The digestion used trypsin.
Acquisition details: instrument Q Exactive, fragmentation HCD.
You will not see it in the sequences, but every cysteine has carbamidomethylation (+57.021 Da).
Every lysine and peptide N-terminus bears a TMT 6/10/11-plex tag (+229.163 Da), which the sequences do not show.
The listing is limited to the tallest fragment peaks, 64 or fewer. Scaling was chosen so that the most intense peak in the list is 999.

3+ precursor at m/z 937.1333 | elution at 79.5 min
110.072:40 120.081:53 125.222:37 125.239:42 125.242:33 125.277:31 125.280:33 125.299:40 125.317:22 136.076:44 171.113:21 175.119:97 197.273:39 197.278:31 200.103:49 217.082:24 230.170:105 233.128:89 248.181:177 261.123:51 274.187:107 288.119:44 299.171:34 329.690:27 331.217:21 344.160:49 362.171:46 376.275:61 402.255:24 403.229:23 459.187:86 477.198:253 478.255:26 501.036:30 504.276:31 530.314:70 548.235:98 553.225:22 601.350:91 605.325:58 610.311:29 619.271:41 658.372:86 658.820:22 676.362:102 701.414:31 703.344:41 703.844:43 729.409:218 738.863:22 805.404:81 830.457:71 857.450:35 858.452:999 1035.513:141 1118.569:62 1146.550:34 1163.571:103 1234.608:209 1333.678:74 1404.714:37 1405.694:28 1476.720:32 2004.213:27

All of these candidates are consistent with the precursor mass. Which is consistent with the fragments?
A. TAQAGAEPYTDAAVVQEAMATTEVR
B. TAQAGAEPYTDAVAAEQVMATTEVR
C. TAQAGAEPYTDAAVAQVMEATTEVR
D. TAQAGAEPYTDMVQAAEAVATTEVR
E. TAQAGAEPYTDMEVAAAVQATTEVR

C; TAQAGAEPYTDAAVAQVMEATTEVR. b and y ion matches: 19 for A, 18 for B, 21 for C, 14 for D and 14 for E.

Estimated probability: 99%
Fragment matches: imm. Y (136.08); internal AV (171.11); y1 (175.12); internal AQ (200.10); internal TD (217.08); tag ion (230.17); internal PY-CO (233.13); internal PY (261.12); y2 (274.19); internal TDA (288.12); internal VAQ (299.17); b1 (331.22); internal PYT-H2O (344.16); internal PYT (362.17); b2 (402.26); y3 (403.23); internal PYTD (477.20); y4 (504.28); b3 (530.31); internal PYTDA (548.24); b4 (601.35); y5 (605.33); internal PYTDAA (619.27); b5 (658.37); y6 (676.36); a6 (701.41); b6 (729.41); y7 (805.40); a7 (830.46); b7 (858.45); y9 (1035.51); b9 (1118.57); y10-NH3 (1146.55); y10 (1163.57); y11 (1234.61); y12 (1333.68); y13 (1404.71); b13 (1476.72)